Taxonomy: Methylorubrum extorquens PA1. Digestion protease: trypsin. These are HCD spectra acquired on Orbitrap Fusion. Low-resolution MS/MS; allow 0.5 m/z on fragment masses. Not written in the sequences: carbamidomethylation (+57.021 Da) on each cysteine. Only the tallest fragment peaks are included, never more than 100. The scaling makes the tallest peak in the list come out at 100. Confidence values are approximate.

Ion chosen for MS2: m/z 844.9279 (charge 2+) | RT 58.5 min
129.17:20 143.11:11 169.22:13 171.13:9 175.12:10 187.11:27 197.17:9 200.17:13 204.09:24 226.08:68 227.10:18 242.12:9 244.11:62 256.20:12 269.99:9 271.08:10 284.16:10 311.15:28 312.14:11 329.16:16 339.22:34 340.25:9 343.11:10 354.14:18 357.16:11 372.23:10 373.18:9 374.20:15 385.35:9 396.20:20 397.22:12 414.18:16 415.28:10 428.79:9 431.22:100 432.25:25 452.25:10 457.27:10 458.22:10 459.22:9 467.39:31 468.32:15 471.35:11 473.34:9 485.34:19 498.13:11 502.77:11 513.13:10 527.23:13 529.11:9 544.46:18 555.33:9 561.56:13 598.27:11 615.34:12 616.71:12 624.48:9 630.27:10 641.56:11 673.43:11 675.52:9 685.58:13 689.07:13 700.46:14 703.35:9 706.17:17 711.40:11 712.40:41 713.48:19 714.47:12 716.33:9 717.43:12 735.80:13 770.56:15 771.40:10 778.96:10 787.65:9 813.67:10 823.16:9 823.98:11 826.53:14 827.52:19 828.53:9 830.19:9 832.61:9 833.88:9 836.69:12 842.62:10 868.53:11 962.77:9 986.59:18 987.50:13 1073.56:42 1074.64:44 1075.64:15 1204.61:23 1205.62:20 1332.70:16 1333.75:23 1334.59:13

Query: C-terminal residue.
The residue is lysine (K).

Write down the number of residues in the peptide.
The peptide is 18 residues long.

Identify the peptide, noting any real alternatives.
  AATIGAMSCNPAIGGLGK, probability 99%

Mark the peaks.
129.17: y1-H2O | 143.11: b2 | 187.11: y2-NH3 | 204.09: y2 | 226.08: b3-H2O | 244.11: b3 | 329.16: a4 | 339.22: b4-H2O | 357.16: b4 | 374.20: y4 | 396.20: b5-H2O | 414.18: b5 | 431.22: y5 | 432.25: y5 13C | 457.27: a6 | 467.39: b6-H2O | 485.34: b6 | 544.46: y6 | 615.34: y7 | 703.35: b8 | 712.40: y8 | 713.48: y8 13C | 826.53: y9 | 986.59: y10 | 987.50: y10 13C | 1073.56: y11 | 1074.64: b11 | 1075.64: b11 13C | 1204.61: y12 | 1205.62: y12 13C | 1332.70: y14

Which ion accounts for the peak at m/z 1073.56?
m/z 1073.56 is identified as y11, representing the last 11 residues (SCNPAIGGLGK), charge 1+.